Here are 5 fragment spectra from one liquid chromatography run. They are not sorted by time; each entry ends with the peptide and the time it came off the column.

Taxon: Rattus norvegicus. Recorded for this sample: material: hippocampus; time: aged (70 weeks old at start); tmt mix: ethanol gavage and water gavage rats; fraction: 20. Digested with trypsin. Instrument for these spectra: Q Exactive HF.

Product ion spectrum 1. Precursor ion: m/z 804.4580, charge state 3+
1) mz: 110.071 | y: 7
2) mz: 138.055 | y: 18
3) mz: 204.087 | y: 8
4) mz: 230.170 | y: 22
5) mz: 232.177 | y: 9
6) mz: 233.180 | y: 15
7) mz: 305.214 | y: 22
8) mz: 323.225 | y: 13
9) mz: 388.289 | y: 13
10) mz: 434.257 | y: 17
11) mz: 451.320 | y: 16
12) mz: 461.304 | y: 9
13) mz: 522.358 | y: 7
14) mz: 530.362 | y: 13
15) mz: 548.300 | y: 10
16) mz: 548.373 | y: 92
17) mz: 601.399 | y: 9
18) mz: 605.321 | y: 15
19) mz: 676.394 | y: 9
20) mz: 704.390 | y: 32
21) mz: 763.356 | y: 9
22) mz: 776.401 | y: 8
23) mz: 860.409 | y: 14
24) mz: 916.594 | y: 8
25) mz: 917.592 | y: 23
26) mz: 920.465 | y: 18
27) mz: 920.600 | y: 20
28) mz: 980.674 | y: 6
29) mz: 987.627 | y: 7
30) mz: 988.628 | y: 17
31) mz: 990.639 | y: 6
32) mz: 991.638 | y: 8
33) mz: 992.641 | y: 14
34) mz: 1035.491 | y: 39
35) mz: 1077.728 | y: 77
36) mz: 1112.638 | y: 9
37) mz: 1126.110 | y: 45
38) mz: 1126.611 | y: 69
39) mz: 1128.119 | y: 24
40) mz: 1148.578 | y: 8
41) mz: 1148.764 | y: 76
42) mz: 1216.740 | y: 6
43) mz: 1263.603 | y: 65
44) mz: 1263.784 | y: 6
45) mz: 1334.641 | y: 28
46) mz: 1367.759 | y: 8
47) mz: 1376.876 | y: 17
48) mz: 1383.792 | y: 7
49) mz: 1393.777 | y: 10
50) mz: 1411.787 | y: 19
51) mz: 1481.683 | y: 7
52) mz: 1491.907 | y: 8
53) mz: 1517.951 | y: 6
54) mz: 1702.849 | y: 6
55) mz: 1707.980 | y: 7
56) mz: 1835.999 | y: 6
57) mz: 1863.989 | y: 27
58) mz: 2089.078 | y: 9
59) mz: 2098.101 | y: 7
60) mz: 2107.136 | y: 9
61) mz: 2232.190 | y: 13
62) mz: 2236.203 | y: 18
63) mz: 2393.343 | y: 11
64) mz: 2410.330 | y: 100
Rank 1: (tmtpro)-ENGVTDDLDAPK(tmtpro)PK(tmtpro)
Conf.: 0.99
Labelled peaks: {"cleaved tag": 305.214, "b1": 434.257, "y1": 451.320, "y2-H2O": 530.362, "b2": 548.300, "y2": 548.373, "int(APK(tmtpro))": 601.399, "b3": 605.321, "a4": 676.394, "b4": 704.390, "b6": 920.465, "y3": 980.674, "b7": 1035.491, "y4": 1077.728, "b8": 1148.578, "y5": 1148.764, "b9": 1263.603, "y6": 1263.784, "b10": 1334.641, "y7": 1376.876, "y8": 1491.907, "y10": 1707.980, "a12": 1835.999, "b12": 1863.989}
tR = 49.8 min

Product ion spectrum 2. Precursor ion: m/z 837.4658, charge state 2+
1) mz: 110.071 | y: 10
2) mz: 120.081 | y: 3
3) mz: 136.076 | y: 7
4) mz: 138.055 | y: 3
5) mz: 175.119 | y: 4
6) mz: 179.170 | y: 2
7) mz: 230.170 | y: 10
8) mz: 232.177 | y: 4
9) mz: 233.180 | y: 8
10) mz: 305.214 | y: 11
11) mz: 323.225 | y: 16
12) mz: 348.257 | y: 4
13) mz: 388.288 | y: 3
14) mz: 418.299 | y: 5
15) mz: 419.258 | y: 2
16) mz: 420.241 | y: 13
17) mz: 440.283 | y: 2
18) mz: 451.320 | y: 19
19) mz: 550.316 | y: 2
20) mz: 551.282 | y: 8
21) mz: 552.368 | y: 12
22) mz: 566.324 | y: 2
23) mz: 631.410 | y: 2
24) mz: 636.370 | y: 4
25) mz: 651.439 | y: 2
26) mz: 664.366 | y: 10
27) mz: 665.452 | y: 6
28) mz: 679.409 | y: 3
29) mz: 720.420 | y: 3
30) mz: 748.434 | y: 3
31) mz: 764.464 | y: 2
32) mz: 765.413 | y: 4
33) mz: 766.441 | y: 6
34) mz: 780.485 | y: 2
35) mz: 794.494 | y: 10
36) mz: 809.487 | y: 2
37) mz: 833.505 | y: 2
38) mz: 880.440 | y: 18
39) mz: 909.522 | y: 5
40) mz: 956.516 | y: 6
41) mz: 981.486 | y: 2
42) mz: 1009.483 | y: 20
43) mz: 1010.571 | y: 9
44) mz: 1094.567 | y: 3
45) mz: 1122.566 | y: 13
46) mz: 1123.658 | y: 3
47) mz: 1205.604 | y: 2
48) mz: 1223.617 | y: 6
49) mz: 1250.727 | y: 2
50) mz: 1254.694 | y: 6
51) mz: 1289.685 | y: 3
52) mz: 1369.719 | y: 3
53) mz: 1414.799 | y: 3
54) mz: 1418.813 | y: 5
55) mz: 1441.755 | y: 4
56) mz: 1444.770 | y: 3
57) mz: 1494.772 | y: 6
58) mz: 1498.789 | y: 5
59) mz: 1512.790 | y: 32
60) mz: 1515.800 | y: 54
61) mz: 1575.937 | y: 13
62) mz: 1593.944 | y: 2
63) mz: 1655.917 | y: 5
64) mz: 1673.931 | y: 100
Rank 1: (tmtpro)-DMLTDEITK(tmtpro)
Conf.: 0.99
Labelled peaks: {"cleaved tag": 305.214, "b1": 420.241, "y1": 451.320, "b2": 551.282, "y2": 552.368, "a3": 636.370, "b3": 664.366, "y3": 665.452, "b4": 765.413, "y4": 794.494, "b5": 880.440, "y5": 909.522, "a6": 981.486, "b6": 1009.483, "y6": 1010.571, "a7": 1094.567, "b7": 1122.566, "y7": 1123.658, "b8-H2O": 1205.604, "b8": 1223.617, "y8": 1254.694, "parent": 1673.931}
tR = 67.3 min

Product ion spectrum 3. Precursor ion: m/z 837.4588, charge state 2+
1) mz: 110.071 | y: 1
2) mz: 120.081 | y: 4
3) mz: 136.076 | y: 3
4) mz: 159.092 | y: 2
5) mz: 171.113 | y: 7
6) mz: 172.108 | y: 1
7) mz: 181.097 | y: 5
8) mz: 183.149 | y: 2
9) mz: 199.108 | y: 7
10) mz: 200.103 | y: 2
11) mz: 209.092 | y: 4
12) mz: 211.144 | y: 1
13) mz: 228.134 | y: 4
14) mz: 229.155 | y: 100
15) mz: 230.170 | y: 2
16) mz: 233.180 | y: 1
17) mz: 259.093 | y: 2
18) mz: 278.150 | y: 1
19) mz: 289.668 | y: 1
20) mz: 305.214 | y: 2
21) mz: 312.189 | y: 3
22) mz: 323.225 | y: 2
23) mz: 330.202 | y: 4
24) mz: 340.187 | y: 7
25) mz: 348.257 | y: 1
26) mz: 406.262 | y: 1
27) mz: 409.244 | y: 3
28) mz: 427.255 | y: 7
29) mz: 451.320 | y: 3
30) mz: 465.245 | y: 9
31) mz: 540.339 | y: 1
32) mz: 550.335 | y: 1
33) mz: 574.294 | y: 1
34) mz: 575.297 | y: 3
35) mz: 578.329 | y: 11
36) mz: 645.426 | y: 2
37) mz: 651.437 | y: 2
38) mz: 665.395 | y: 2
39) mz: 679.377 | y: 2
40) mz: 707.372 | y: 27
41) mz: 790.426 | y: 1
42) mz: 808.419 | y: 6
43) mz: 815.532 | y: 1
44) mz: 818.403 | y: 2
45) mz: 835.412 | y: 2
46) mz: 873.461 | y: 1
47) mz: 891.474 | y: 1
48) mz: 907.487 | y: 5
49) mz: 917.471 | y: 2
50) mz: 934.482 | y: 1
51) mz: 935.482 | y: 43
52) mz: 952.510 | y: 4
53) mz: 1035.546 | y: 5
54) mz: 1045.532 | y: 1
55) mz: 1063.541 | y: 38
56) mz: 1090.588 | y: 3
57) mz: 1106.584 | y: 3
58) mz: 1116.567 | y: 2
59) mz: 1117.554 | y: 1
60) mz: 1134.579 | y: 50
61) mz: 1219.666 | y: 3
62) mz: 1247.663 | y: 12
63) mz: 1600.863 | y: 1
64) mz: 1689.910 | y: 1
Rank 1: (tmtpro)-C(cam)LEEVQALPTPL
Conf.: 0.99
Labelled peaks: {"int(PT-CO)": 171.113, "int(QA-CO)": 172.108, "int(PT-H2O)": 181.097, "int(PT)": 199.108, "int(QA)": 200.103, "y2-H2O": 211.144, "int(VQ)": 228.134, "y2": 229.155, "int(EE)": 259.093, "cleaved tag": 305.214, "y3-H2O": 312.189, "y3": 330.202, "y4-H2O": 409.244, "y4": 427.255, "b1": 465.245, "y5": 540.339, "a2": 550.335, "b2": 578.329, "a3": 679.377, "b3": 707.372, "b4-H2O": 818.403, "a5": 907.487, "b5-H2O": 917.471, "b5": 935.482, "a6": 1035.546, "b6-H2O": 1045.532, "b6": 1063.541, "a7": 1106.584, "b7-H2O": 1116.567, "b7-NH3": 1117.554, "b7": 1134.579, "a8": 1219.666, "b8": 1247.663}
tR = 95.1 min

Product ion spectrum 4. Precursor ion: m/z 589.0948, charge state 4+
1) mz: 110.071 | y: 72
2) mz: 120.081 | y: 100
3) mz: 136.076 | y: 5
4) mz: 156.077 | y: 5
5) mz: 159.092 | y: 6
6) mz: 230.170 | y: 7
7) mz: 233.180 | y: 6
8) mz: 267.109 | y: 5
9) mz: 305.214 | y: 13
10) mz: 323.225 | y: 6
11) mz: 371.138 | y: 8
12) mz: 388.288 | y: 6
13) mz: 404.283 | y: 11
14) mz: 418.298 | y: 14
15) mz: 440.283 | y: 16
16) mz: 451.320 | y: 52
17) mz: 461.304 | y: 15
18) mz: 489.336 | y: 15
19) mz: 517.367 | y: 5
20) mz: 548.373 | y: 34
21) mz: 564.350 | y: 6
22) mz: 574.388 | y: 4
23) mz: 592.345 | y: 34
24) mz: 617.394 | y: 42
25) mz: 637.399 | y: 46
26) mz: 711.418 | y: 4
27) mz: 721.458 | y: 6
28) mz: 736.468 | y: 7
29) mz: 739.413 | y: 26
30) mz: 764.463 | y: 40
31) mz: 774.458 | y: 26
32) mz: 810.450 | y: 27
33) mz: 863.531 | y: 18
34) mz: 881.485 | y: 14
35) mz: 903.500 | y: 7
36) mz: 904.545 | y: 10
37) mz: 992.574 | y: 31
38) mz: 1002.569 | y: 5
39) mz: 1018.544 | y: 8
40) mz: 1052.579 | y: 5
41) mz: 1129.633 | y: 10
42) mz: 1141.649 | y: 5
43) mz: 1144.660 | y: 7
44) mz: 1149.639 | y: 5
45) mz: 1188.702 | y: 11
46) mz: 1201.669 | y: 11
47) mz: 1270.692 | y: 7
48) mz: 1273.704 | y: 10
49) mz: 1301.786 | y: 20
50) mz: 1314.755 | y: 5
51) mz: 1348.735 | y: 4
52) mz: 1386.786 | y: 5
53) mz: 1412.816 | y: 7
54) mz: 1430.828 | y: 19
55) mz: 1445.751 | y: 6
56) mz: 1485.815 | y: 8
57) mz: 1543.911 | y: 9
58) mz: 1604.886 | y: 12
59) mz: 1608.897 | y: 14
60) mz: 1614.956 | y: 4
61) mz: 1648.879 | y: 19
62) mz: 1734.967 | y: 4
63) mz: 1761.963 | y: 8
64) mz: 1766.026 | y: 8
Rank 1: (tmtpro)-VGMFALELQRPPASTK(tmtpro)
Conf.: 0.99
Labelled peaks: {"imm. F": 120.081, "cleaved tag": 305.214, "b1": 404.283, "y1": 451.320, "b2": 461.304, "a3": 564.350, "b3": 592.345, "a4": 711.418, "b4": 739.413, "b5": 810.450, "y6": 904.545, "b7": 1052.579, "y8": 1188.702, "y9": 1301.786, "y10-H2O": 1412.816, "y10": 1430.828, "y11": 1543.911, "y12": 1614.956}
tR = 74.6 min

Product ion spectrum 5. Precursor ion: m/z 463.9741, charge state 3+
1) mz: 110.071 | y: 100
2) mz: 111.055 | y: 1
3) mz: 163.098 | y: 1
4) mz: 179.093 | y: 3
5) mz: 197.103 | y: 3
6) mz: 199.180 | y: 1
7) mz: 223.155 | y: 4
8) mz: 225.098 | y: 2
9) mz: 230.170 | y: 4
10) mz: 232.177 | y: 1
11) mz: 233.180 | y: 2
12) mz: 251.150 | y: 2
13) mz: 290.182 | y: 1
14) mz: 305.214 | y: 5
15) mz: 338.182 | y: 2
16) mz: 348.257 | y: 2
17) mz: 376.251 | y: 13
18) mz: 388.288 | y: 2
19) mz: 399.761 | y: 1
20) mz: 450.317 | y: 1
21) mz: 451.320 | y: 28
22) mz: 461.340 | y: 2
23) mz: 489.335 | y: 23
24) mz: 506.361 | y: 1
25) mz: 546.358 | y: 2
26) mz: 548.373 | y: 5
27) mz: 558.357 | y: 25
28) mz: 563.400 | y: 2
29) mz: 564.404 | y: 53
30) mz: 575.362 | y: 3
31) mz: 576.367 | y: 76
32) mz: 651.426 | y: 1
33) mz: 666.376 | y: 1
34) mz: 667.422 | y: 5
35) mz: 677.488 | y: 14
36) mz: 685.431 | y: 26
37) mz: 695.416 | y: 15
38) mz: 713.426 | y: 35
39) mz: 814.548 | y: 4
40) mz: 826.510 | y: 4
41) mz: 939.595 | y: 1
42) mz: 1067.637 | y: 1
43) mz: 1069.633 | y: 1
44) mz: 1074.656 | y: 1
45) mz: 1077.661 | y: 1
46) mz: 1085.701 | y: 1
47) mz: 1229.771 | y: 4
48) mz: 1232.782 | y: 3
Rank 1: (tmtpro)-ALSHILK(tmtpro)
Conf.: 0.99
Labelled peaks: {"imm. H": 110.071, "int(SH-CO)": 197.103, "int(HI-CO)": 223.155, "int(SH)": 225.098, "int(HI)": 251.150, "cleaved tag": 305.214, "int(LSH)": 338.182, "a1": 348.257, "b1": 376.251, "y1": 451.320, "a2": 461.340, "b2": 489.335, "a3": 548.373, "b3-H2O": 558.357, "y2": 564.404, "b3": 576.367, "y3": 677.488, "a4": 685.431, "b4-H2O": 695.416, "b4": 713.426, "y4": 814.548, "b5": 826.510, "b6": 939.595}
tR = 52.3 min